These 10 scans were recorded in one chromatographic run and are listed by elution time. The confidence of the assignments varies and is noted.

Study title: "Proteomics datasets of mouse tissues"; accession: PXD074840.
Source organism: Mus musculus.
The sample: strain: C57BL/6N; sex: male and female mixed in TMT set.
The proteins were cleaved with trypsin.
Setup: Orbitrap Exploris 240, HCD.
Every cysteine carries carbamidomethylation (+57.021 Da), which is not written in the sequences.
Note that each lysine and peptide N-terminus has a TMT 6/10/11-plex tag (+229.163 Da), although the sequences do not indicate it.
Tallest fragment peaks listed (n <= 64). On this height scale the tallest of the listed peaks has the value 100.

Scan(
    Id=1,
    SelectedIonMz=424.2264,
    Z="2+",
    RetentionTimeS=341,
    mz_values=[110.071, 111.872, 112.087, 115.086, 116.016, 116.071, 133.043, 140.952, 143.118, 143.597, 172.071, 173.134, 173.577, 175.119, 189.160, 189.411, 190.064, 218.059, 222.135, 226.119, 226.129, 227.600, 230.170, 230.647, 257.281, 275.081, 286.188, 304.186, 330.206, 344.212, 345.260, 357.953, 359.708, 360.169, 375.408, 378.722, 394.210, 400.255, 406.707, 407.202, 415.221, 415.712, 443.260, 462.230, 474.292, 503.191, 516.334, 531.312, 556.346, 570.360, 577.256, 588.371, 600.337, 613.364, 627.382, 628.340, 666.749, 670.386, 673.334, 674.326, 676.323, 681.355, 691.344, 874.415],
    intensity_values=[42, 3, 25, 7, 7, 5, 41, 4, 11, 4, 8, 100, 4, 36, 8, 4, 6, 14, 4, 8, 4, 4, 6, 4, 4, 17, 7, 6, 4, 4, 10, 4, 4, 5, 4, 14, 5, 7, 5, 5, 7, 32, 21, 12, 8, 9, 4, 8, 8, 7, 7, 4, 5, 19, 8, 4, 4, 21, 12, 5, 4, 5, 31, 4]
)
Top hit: unassigned

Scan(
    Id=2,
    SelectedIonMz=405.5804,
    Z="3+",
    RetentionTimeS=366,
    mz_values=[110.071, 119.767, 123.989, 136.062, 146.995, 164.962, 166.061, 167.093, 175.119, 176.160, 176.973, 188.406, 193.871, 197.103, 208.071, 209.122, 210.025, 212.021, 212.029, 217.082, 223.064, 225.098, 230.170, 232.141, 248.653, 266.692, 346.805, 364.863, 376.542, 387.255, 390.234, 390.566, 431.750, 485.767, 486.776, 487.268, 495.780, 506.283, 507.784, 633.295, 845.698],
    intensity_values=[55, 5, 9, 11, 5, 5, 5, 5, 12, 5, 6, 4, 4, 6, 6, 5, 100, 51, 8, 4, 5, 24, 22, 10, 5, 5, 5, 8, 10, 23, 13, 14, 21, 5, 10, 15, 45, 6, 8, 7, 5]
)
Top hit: unassigned

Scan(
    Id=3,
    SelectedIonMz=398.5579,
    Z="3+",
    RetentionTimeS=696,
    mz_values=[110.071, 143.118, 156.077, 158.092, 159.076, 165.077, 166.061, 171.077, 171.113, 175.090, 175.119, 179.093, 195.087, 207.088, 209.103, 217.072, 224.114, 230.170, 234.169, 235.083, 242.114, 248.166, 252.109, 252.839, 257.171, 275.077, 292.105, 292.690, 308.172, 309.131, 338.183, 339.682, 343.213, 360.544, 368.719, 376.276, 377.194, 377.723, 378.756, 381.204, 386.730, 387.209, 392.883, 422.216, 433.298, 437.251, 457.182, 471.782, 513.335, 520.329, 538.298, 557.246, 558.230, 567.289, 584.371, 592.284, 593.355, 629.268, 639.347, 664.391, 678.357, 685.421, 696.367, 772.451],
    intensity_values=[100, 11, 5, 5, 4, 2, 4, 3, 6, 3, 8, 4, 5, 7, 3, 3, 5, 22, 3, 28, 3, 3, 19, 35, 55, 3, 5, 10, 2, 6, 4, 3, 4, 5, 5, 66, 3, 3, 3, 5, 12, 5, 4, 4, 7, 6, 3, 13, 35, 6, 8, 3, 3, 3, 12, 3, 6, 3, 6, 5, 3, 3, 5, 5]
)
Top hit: no reliable match

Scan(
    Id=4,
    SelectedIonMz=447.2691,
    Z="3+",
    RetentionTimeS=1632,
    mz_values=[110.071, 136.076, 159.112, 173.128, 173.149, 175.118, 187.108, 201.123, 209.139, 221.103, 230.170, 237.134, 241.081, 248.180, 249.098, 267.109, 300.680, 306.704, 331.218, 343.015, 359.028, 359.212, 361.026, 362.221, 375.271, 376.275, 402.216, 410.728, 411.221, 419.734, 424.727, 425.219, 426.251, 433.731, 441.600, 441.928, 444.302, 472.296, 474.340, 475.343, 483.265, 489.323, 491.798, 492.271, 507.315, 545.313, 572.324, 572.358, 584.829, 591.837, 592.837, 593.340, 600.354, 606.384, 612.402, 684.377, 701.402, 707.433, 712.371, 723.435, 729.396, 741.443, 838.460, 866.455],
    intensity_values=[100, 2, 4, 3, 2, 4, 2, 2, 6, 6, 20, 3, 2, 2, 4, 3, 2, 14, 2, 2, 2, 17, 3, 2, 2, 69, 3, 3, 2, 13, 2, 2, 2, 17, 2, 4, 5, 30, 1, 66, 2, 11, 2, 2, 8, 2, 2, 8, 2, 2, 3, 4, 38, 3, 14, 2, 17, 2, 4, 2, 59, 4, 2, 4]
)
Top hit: not identified

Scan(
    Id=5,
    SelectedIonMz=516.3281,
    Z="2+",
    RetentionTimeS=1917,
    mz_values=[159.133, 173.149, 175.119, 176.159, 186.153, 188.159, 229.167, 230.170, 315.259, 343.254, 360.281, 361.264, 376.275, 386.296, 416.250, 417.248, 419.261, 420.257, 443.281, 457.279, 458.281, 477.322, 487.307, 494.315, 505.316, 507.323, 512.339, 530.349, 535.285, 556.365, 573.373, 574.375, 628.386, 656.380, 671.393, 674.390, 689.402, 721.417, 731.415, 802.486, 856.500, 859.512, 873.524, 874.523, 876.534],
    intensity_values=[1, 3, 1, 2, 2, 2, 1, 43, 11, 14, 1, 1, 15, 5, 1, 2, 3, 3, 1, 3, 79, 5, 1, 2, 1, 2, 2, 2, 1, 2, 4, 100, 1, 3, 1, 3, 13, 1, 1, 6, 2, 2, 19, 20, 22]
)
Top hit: unknown

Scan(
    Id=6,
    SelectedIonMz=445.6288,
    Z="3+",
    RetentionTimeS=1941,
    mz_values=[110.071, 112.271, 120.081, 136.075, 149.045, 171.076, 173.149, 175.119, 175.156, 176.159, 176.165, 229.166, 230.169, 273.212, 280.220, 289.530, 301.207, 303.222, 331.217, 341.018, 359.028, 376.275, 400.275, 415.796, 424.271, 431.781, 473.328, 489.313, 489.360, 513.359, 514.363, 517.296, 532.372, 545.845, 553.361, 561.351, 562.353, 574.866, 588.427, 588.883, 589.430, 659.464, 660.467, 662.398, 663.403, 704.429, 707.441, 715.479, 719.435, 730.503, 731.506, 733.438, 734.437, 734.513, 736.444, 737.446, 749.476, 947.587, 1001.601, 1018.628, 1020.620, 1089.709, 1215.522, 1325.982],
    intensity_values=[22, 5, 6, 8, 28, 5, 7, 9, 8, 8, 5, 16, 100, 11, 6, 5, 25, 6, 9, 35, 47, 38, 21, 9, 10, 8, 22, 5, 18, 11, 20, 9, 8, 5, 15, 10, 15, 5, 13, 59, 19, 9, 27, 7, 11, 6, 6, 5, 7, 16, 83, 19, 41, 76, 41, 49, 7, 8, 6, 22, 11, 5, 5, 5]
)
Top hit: not identified

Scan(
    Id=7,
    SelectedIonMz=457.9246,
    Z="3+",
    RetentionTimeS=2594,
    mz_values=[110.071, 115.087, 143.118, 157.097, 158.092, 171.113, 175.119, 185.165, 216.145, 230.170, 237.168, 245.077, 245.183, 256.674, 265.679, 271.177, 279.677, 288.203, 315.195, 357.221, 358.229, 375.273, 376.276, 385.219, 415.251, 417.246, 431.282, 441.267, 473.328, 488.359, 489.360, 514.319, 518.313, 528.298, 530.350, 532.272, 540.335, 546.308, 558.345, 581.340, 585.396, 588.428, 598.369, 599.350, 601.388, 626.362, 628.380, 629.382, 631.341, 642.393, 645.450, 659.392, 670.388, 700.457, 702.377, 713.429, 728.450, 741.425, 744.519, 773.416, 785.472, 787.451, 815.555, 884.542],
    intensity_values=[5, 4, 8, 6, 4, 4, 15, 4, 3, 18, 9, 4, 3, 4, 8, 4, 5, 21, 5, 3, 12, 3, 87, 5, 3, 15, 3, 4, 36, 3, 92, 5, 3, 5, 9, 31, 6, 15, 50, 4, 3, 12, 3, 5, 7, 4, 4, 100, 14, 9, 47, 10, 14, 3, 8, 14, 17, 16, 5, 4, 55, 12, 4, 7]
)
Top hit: unknown

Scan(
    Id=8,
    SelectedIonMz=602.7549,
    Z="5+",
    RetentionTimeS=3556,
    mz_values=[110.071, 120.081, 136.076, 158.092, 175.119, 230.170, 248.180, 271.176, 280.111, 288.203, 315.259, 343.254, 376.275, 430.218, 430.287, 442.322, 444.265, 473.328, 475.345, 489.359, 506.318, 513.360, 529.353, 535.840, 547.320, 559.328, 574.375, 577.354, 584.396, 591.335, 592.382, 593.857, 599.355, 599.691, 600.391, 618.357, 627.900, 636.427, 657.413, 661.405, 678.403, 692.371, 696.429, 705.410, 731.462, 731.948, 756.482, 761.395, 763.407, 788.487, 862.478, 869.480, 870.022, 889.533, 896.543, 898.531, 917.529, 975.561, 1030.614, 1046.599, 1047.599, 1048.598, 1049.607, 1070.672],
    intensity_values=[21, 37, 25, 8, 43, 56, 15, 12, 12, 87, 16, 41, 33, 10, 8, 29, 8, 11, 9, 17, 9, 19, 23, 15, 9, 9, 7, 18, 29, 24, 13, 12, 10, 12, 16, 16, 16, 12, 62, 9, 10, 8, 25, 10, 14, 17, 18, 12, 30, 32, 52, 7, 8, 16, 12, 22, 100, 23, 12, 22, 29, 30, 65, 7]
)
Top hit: no reliable match
Several fragments fit a peptide of similar m/z: LVAAFGELR, charge 2, m/z 602.87; its peaks: 175.119 y1+; 288.203 y2+; 442.322 b2+; 513.360 b3+; 584.396 b4+; 692.371 y6+; 731.462 b5+; 763.407 y7+; 788.487 b6+; 862.478 y8+; 917.529 b7+; 1030.614 b8+

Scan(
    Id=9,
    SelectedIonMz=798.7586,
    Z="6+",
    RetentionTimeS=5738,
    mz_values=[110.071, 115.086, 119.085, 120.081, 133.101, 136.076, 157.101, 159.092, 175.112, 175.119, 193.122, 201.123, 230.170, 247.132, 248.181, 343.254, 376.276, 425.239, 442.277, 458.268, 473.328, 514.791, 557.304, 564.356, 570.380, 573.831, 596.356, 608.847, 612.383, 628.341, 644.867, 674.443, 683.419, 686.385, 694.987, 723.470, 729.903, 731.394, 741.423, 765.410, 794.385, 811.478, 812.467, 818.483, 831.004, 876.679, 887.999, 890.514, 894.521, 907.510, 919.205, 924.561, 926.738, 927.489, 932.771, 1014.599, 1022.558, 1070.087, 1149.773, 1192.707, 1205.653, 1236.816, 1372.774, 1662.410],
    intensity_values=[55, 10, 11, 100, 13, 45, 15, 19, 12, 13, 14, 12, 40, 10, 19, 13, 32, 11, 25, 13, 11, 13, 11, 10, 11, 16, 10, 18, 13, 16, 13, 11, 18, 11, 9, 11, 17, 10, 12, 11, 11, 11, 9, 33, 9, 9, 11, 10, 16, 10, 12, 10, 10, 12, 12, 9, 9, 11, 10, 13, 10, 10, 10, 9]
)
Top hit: unidentified
Several fragments fit a peptide of similar m/z: LHPAPEATVAATCAFPSVQAAVDSTVQILQAAVPVAR, charge 5, m/z 798.03; its peaks: 175.119 y1+; 442.277 y4+; 612.383 y6+; 683.419 y7+; 811.478 y8+; 924.561 y9+

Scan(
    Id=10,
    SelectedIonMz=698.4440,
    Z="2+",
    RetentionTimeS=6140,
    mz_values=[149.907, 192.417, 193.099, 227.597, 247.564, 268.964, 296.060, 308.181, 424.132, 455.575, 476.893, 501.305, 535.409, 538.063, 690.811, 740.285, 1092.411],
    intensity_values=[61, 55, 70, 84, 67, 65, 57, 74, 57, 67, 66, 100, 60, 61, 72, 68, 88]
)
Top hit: unassigned